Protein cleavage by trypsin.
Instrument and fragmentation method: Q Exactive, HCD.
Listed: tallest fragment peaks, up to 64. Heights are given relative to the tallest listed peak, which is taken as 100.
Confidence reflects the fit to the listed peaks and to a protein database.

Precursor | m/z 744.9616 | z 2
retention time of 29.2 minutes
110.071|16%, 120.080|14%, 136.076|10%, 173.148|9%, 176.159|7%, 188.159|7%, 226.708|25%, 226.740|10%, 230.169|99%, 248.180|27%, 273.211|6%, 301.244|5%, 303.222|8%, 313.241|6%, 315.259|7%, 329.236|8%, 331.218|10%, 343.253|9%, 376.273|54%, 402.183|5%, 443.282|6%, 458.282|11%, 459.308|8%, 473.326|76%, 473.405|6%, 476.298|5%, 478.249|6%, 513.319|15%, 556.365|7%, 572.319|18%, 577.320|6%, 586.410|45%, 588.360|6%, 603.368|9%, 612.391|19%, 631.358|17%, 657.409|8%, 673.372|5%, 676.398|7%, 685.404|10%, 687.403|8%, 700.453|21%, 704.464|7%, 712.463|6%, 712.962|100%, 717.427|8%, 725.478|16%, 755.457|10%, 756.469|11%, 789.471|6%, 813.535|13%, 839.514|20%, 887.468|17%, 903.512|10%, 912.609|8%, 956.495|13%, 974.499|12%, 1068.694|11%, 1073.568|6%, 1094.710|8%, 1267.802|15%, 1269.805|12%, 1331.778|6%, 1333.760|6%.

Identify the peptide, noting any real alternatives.
[TMT6plex]-TM[Oxidation]VVLNPLK[TMT6plex] [secure]

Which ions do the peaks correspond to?
- 376.273: y_1+ +K[TMT6plex]
- 586.410: y_3+ +PL
- 700.453: y_4+ +N
- 813.535: y_5+ +L
- 912.609: y_6+ +V
- 331.218: b_1+ +[TMT6plex]-T
- 478.249: b_2+ +M[Oxidation]
- 577.320: b_3+ +V
- 789.471: b_5+ +VL
- 903.512: b_6+ +N
- 1094.710: y_8-CH4SO+
- 513.319: b_3-CH4SO+
- 612.391: b_4-CH4SO+
- 725.478: b_5-CH4SO+
- 839.514: b_6-CH4SO+
- 303.222: a_1+
- 712.962: precursor-CH4SO++
- 230.169: cleaved tag

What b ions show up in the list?
b1, b2, b3, b5 and b6.

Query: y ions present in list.
y1, y3, y4, y5 and y6.

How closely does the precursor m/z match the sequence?
The computed m/z is 744.9648; the error is therefore -4.3 ppm.